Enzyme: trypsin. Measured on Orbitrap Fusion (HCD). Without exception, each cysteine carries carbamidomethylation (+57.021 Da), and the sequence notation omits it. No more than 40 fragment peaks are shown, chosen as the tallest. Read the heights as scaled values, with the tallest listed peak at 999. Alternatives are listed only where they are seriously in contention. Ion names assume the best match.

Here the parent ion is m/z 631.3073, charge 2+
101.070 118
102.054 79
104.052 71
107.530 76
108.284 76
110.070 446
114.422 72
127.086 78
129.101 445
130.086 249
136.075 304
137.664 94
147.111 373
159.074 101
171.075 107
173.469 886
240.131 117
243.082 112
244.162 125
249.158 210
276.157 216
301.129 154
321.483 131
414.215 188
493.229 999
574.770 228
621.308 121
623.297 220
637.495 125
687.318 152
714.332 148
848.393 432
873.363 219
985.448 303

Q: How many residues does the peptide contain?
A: Peptide length = 10 residues.

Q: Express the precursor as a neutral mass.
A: Using (m/z − 1.00728) × 2, the mass is 1260.600 Da.

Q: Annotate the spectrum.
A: 147.11 y1; 276.16 y2; 848.39 y7; 985.45 y8; 493.23 y8(2+); 574.77 y9(2+); 414.22 b3; 873.36 b7; 129.10 y1-H2O; 130.09 y1-NH3; 249.16 a2; 301.13 internal YH; 102.05 imm. E; 110.07 imm. H; 136.08 imm. Y

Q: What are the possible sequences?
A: {"LYHNESEIEK": "99%"}

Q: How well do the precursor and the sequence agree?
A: Taking 631.3066 as the calculated m/z, the error equals +1.1 ppm.

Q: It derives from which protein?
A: Structural maintenance of chromosomes protein (ROHU_014118, A0A498NVU8), residues 228 to 237 (other genes whose proteins hold it: 1).

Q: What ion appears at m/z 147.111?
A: You are looking at y1 at m/z 147.111, which corresponds to the last residue (K), charge 1+.

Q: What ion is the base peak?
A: The ion y8(2+) gives the peak at m/z 493.229; it corresponds to the last 8 residues (HNESEIEK), charge 2+.